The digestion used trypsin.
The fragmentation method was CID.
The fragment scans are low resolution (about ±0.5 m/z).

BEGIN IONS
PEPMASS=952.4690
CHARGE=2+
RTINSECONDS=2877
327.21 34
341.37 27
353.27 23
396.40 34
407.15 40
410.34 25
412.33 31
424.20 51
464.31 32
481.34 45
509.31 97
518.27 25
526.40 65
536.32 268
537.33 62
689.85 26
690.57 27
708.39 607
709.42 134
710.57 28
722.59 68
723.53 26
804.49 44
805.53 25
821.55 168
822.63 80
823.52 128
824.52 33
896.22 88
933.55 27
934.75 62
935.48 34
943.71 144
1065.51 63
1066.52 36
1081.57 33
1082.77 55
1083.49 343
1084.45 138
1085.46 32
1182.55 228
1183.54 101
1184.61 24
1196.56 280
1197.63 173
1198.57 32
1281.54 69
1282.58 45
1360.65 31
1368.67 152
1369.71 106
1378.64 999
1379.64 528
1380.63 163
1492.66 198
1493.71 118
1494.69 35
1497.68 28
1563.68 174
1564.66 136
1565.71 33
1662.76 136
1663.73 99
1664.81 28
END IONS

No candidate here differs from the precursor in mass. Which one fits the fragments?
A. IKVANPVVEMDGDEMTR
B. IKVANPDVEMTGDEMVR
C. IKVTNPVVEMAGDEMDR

Answer A: IKVANPVVEMDGDEMTR. Count the b and y ions that match: 22 for A, 11 for B and 6 for C.

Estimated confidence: 0.99
Assignments: [(1378.64, "y12"), (708.39, "y6"), (1379.64, "y12 isotope"), (1083.49, "y9"), (1196.56, "b11"), (536.32, "y4"), (1182.55, "y10"), (1492.66, "y13"), (1563.68, "y14"), (1197.63, "b11 isotope"), (821.55, "b8"), (1368.67, "b13"), (943.71, "parent-H2O++"), (1084.45, "y9 isotope"), (1662.76, "y15"), (1564.66, "y14 isotope"), (709.42, "y6 isotope"), (1493.71, "y13 isotope"), (1369.71, "b13 isotope"), (1183.54, "y10 isotope"), (1663.73, "y15 isotope"), (509.31, "b5-NH3"), (896.22, "y16++"), (822.63, "b8 isotope"), (1281.54, "y11"), (722.59, "b7"), (526.40, "b5"), (1065.51, "y9-H2O"), (537.33, "y4 isotope"), (1282.58, "y11 isotope"), (804.49, "b8-NH3"), (407.15, "y3"), (1066.52, "y9-H2O isotope"), (1081.57, "b10"), (1360.65, "y12-H2O"), (412.33, "b4"), (1497.68, "b14"), (933.55, "b9-NH3"), (341.37, "b3"), (723.53, "b7 isotope"), (689.85, "y12++"), (518.27, "y4-H2O"), (805.53, "b8-NH3 isotope")]